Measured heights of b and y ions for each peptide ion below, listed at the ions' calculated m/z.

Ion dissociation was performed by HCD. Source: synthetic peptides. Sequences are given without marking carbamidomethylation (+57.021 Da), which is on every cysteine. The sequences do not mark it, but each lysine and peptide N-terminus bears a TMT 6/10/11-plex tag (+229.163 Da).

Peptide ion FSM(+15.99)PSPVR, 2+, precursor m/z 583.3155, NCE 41
mz 175.119 intensity 100 y1
mz 274.187 intensity 2 y2
mz 371.240 intensity 24 y3
mz 377.239 intensity 30 b1
mz 458.272 intensity 3 y4
mz 464.271 intensity 45 b2
mz 555.325 intensity 35 y5
mz 611.306 intensity 19 b3
mz 708.359 intensity 6 b4
mz 789.392 intensity 2 y7
mz 795.391 intensity 4 b5
mz 991.512 intensity 1 b7

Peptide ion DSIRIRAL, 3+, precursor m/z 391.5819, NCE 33
mz 132.102 intensity 20 y1
mz 203.139 intensity 8 y2
mz 314.716 intensity 5 y5++
mz 345.197 intensity 82 b1
mz 351.211 intensity 36 b4++
mz 359.240 intensity 25 y3
mz 371.258 intensity 8 y6++
mz 407.753 intensity 4 b5++
mz 414.774 intensity 100 y7++
mz 432.229 intensity 90 b2
mz 472.324 intensity 41 y4
mz 545.313 intensity 12 b3

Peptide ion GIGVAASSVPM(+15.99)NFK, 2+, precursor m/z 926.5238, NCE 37
mz 287.192 intensity 62 b1
mz 376.276 intensity 64 y1
mz 400.276 intensity 52 b2
mz 457.297 intensity 88 b3
mz 523.344 intensity 40 y2
mz 556.366 intensity 95 b4
mz 627.403 intensity 90 b5
mz 637.387 intensity 38 y3
mz 698.440 intensity 67 b6
mz 785.472 intensity 55 b7
mz 872.504 intensity 100 b8
mz 881.475 intensity 31 y5
mz 971.572 intensity 69 b9
mz 1067.576 intensity 2 y7
mz 1154.608 intensity 2 y8
mz 1215.661 intensity 2 b11
mz 1225.645 intensity 2 y9

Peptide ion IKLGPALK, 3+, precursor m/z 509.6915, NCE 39
mz 329.228 intensity 10 y4++
mz 343.254 intensity 39 b1
mz 350.760 intensity 78 b2++
mz 376.276 intensity 66 y1
mz 407.302 intensity 52 b3++
mz 435.812 intensity 100 b4++
mz 484.339 intensity 8 b5++
mz 489.360 intensity 42 y2
mz 519.857 intensity 60 b6++
mz 560.397 intensity 22 y3
mz 576.399 intensity 26 b7++
mz 592.910 intensity 60 y7++
mz 657.450 intensity 57 y4
mz 700.512 intensity 12 b2
mz 714.471 intensity 60 y5
mz 813.596 intensity 4 b3
mz 827.555 intensity 18 y6
mz 870.618 intensity 8 b4
mz 1038.708 intensity 3 b6
mz 1151.792 intensity 3 b7